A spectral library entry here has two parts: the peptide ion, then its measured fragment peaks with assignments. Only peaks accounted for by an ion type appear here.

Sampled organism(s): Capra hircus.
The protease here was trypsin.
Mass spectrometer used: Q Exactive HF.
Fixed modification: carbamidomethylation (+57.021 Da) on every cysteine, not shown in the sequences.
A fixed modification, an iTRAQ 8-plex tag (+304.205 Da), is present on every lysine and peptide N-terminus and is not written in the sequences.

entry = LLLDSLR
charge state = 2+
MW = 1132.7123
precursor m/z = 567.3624
m/z | abundance | assignment
112.087 | 0.102 | immonium R-NH3
158.092 | 0.206 | y1-NH3
173.129 | 0.201 | internal SL-CO
175.119 | 0.687 | y1
199.182 | 0.062 | internal LL-CO
201.123 | 0.100 | internal SL
227.175 | 0.163 | internal LL
229.120 | 0.066 | internal LD
271.177 | 0.153 | y2-NH3
288.204 | 0.059 | y2
298.141 | 0.107 | internal LDS-H2O
316.151 | 0.092 | internal LDS
357.226 | 0.063 | y3-H2O
358.208 | 0.109 | y3-NH3
375.235 | 1.000 | y3
390.298 | 0.086 | a1
418.294 | 0.484 | b1
429.236 | 0.071 | internal LLDS
473.238 | 0.117 | y4-NH3
490.263 | 0.165 | y4
503.380 | 0.059 | a2
531.377 | 0.302 | b2
603.344 | 0.240 | y5
644.464 | 0.063 | b3
716.430 | 0.392 | y6
759.483 | 0.260 | b4
828.505 | 0.055 | b5-H2O
846.525 | 0.091 | b5
$$$$
P(correct): 90%
Alternative assignments: LIIDSLR [10%]